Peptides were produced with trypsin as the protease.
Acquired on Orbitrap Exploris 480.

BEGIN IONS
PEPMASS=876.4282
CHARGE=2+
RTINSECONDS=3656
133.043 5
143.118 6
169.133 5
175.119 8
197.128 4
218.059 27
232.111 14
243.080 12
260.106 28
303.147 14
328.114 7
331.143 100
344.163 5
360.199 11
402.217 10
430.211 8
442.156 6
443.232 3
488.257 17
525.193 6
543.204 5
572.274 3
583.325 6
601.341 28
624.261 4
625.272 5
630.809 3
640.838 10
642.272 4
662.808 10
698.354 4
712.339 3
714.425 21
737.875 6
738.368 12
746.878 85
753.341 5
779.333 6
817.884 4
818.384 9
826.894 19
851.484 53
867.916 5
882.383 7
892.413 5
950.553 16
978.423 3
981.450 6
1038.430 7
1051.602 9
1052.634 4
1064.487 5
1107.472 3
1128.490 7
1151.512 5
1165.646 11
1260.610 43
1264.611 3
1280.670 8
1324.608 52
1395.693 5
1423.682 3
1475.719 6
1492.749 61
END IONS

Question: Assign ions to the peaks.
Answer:
| m/z | ion |
|---|---|
| 175.119 | y1 +R |
| 360.199 | y3 +GQ |
| 488.257 | y4 +Q |
| 601.341 | y5 +I |
| 714.425 | y6 +I |
| 851.484 | y7 +H |
| 950.553 | y8 +V |
| 1051.602 | y9 +T |
| 1165.646 | y10 +N |
| 583.325 | y10^2+ |
| 1280.670 | y11 +D |
| 640.838 | y11^2+ |
| 1395.693 | y12 +D |
| 698.354 | y12^2+ |
| 1492.749 | y13 +P |
| 746.878 | y13^2+ |
| 826.894 | y14^2+ +C(cam) |
| 260.106 | b2 +VC(cam) |
| 1038.430 | b9 |
| 1151.512 | b10 +I |
| 1475.719 | y13-NH3 |
| 737.875 | y13-H2O^2+ |
| 738.368 | y13-NH3^2+ |
| 817.884 | y14-H2O^2+ |
| 818.384 | y14-NH3^2+ |
| 232.111 | a2 |
| 867.916 | prec-NH3^2+ |
| 328.114 | PDD internal |
| 442.156 | PDDN internal |
| 543.204 | PDDNT internal |
| 642.272 | PDDNTV internal |
| 133.043 | imm. C(cam) |

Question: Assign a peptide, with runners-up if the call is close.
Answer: VC(cam)PDDNTVHIIQGQR
Est. probability: 99%
Close rivals: none

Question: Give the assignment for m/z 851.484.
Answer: The ion observed at m/z 851.484 is y7. It represents the last 7 residues (HIIQGQR), charge 1+.

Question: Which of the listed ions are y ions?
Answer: y1, y3, y4, y5, y6, y7, y8, y9, y10, y11, y12, y13 and y14.